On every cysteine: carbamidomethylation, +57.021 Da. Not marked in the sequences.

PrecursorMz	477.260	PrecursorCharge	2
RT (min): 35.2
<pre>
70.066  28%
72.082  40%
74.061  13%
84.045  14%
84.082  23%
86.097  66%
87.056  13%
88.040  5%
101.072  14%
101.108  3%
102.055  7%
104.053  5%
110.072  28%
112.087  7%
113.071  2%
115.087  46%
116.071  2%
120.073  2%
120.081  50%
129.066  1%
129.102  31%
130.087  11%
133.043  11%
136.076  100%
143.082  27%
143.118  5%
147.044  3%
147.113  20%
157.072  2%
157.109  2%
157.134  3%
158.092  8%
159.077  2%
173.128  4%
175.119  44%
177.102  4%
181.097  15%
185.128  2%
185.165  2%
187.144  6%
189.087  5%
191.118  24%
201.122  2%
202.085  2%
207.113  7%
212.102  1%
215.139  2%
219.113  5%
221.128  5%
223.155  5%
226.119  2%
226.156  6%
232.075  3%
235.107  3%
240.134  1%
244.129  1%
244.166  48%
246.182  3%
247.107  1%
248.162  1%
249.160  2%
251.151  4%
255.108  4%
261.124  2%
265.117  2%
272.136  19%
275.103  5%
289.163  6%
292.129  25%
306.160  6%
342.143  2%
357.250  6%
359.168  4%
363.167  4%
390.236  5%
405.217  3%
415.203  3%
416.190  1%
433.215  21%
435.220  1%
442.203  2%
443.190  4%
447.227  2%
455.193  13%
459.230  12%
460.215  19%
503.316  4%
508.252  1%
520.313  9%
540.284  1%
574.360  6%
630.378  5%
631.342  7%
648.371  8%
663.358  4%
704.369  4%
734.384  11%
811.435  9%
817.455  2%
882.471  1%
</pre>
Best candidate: AAYQYLPK
How sure: 99%
PTMs: none | Elemental formula: C46H68N10O12 | Bonds covered: 7 of 7 | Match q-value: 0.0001 | From protein: Demethylmenaquinone methyltransferase (ubiE, Q1D6K4) | Taxon: Myxococcus xanthus
Peak identities: immonium P 70.066 | immonium Q-NH3 84.045 | immonium K-NH3 84.082 | immonium L/I 86.097 | immonium Q 101.072 | immonium K 101.108 | a(2) 115.087 | y(1)-H2O 129.102 | y(1)-NH3 130.087 | immonium Y 136.076 | b(2) 143.082 | y(1) 147.113 | y(2)-H2O 226.156 | y(2) 244.166 | y(3) 357.250 | internal AYQ 363.167 | b(4)-H2O 416.190 | internal YQY 455.193 | y(4) 520.313 | y(5)-NH3 631.342 | y(5) 648.371 | y(6) 811.435 | y(7) 882.471

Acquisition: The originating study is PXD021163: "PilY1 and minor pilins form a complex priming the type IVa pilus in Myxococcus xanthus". Taxonomy: Myxococcus xanthus DK 1622. The proteins had been digested by trypsin. MS used: Q Exactive.